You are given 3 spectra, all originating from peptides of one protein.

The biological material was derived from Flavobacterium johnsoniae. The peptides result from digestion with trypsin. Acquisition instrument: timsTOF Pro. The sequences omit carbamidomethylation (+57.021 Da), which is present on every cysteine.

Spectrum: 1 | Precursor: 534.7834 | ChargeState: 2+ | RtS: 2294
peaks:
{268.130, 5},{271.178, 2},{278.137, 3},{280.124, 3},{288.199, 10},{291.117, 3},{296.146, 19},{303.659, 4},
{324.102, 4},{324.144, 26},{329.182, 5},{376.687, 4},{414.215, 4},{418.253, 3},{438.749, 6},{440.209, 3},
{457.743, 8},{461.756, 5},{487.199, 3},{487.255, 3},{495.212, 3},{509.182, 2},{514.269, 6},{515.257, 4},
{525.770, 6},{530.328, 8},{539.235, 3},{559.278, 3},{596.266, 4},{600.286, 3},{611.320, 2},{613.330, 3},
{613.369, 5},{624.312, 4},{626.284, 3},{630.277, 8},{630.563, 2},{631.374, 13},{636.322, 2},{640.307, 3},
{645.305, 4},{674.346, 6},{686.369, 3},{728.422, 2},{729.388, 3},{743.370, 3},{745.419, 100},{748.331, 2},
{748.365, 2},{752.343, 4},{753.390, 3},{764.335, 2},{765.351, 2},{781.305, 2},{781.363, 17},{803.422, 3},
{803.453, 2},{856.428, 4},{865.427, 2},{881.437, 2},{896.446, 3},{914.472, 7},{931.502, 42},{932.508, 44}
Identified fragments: y2 +IR (288.199), y4 +LE (530.328), y5 +T (631.374), y6 +N (745.419), y7 +W (931.502), b2 +HW (324.144), b4 +NT (539.235), b6 +LE (781.363), y2-NH3 (271.178), y5-H2O (613.369), y7-NH3 (914.472), y7-NH3²⁺ (457.743), b6-NH3 (764.335), a2 (296.146), prec-H2O²⁺ (525.770), int. NTL (329.182), int. WNTL (515.257), y7 13C (932.508)
Peptide matches: {"HWNTLEIR": "almost certain"}

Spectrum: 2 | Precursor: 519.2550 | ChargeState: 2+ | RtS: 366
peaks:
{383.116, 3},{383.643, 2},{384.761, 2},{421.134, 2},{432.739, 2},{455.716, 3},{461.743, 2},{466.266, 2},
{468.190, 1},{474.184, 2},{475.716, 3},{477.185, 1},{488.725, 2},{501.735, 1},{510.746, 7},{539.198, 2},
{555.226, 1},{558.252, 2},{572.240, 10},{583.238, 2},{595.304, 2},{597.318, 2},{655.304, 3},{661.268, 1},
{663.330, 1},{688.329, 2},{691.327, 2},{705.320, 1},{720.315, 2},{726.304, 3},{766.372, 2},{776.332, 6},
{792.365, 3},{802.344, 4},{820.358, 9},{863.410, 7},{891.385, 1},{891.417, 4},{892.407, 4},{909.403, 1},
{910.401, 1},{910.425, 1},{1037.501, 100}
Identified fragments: y4 (466.266), y5 +E (595.304), y7 +NG (766.372), y8²⁺ +R (461.743), b5 (572.240), b7 +FT (820.358), b8 +A (891.385), b5-NH3 (555.226), b7-H2O (802.344), a7 (792.365), prec-NH3²⁺ (510.746), prec (1037.501)
Peptide matches: {"DRNGEFTAK": "almost certain"}

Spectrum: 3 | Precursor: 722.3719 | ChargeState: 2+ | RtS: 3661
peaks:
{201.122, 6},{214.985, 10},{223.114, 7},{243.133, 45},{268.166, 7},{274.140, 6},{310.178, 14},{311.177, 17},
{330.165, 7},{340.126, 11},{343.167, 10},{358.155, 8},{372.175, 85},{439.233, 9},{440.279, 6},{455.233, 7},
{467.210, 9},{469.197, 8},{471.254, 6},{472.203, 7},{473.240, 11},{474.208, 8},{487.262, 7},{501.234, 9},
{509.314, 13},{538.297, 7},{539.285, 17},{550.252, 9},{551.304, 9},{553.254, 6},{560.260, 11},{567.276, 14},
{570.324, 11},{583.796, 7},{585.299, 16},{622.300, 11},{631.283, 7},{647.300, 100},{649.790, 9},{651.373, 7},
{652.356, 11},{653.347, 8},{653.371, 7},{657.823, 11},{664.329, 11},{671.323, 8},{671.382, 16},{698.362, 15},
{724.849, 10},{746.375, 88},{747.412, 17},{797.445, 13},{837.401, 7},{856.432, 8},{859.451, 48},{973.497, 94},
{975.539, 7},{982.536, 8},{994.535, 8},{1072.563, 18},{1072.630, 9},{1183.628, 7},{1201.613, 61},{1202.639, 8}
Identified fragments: y2 +YK (310.178), y3 +Y (473.240), y5 +SS (647.300), y6 +V (746.375), y7 +L (859.451), y8 +N (973.497), y8²⁺ (487.262), y9 +V (1072.563), y10 +E (1201.613), b2 +LE (243.133), b3 +E (372.175), b4 +V (471.254), b5 +N (585.299), b6 +L (698.362), b7 +V (797.445), b5-H2O (567.276), int. VSS (274.140), int. EEVN (472.203)
Peptide matches: {"LEEVNLVSSYYK": "almost certain"}

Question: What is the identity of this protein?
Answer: DUF3570 domain-containing protein (BKM63_16685, A0A1J7BP85).

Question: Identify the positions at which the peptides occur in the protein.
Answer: LEEVNLVSSYYK (36-47), DRNGEFTAK (163-171), HWNTLEIR (365-372).

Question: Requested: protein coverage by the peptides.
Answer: Sequence coverage: 29/394 residues, 7%.